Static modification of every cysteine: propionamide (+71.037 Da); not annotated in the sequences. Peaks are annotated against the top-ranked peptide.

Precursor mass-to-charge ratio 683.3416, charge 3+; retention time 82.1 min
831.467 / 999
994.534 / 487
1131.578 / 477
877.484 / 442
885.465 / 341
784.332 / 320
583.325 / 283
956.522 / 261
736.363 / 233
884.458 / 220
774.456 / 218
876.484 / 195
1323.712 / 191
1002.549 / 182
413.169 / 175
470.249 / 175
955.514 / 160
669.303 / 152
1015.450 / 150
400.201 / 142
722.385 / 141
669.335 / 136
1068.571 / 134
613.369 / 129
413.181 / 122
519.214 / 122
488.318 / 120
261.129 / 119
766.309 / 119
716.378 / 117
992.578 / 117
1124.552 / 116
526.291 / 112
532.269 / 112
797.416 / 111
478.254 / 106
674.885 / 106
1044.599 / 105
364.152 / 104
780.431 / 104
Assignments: 470.249 -> y4, 583.325 -> y5, 797.416 -> y7, 884.458 -> y8, 955.514 -> y9, 478.254 -> y9²⁺, 1068.571 -> y10, 1323.712 -> y13-H2O
ID: DEEFSVSSVLASDVIHASR
Est. probability: 90%
Also possible: nothing close
Elemental formula: C87H138N24O33
Monoisotopic mass: 2046.9858 Da
Mass error: +8.4 ppm
Matched intensity: 17%
Backbone bonds with an ion: 6 of 18
Neutral mass: 2047.003 Da

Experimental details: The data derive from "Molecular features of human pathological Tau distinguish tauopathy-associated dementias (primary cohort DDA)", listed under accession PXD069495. The sample was sourced from Homo sapiens. Recorded for this sample: material: cerebral cortex; clinical group: chronic traumatic encephalopathy; extract: sarkosyl-insoluble fraction. The digestion used trypsin. Acquisition instrument: timsTOF Pro.